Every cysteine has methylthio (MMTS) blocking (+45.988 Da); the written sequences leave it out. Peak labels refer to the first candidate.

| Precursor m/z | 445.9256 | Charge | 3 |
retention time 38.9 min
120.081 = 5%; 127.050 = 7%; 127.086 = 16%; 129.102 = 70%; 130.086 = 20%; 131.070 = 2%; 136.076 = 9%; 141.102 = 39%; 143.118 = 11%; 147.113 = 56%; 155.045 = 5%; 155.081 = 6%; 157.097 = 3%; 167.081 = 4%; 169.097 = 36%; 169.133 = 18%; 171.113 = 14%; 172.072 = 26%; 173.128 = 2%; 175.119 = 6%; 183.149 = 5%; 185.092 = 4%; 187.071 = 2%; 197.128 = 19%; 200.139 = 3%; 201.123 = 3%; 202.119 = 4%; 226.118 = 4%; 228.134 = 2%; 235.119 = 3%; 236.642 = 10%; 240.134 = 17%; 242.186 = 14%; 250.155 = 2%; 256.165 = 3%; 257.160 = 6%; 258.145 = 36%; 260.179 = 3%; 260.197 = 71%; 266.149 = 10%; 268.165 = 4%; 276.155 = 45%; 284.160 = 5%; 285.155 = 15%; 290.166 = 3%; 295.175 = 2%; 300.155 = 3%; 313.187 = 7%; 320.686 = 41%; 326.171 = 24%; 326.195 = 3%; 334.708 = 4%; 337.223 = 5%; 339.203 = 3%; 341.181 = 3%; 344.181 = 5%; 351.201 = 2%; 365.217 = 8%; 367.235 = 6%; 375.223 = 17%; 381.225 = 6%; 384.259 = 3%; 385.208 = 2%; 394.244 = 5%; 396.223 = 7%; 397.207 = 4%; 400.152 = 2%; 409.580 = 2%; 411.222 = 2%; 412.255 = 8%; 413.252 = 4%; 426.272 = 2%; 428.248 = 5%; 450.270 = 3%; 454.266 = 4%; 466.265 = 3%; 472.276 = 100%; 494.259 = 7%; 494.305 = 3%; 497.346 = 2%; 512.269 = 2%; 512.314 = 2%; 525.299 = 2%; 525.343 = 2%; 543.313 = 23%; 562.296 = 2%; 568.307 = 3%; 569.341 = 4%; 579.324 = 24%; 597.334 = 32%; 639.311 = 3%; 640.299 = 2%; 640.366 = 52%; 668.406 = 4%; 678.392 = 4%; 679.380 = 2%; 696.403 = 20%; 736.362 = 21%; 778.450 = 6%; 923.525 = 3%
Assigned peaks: 147.11 y1 +K | 276.16 y2 +E | 375.22 y3 +V | 472.28 y4 +P | 236.64 y4++ | 543.31 y5 +A | 640.37 y6 +P | 320.69 y6++ | 923.53 y9 +PSV | 172.07 b2 +GN | 285.16 b3 +I | 413.25 b4 +K | 597.33 b6 +PS | 696.40 b7 +V | 129.10 y1-H2O | 130.09 y1-NH3 | 258.15 y2-H2O | 454.27 y4-H2O | 525.30 y5-H2O | 155.05 b2-NH3 | 396.22 b4-NH3 | 579.32 b6-H2O | 290.17 b6-H2O++ | 678.39 b7-H2O | 679.38 b7-NH3 | 257.16 a3 | 569.34 a6 | 668.41 a7 | 141.10 int PA-CO | 157.10 int PS-CO | 167.08 int PS-H2O | 169.10 int PA | 169.13 int VP-CO | 185.09 int PS | 197.13 int VP | 200.14 int NI-CO | 228.13 int NI | 242.19 int IK | 266.15 int PAP | 268.17 int VPA | 284.16 int PSV | 295.18 int KPS-H2O | 313.19 int KPS | 326.17 int PVE | 365.22 int VPAP | 397.21 int APVE | 412.26 int KPSV | 426.27 int IKPS | 494.26 int PAPVE
Proposed peptide: GNIKPSVPAPVEK, probability 99%
Precursor mass error: -0.6 ppm | Backbone bonds with an ion: 10 of 12 | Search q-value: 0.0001 | Taxon: Marchantia polymorpha | Precursor neutral mass: 1334.755 Da | Residues whose order the peaks leave open: G1-N2, P5-S6

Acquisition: Source organism: Marchantia polymorpha. The protein sample was treated with trypsin for digestion. Mass spectrometer Orbitrap Exploris 480, fragmentation HCD.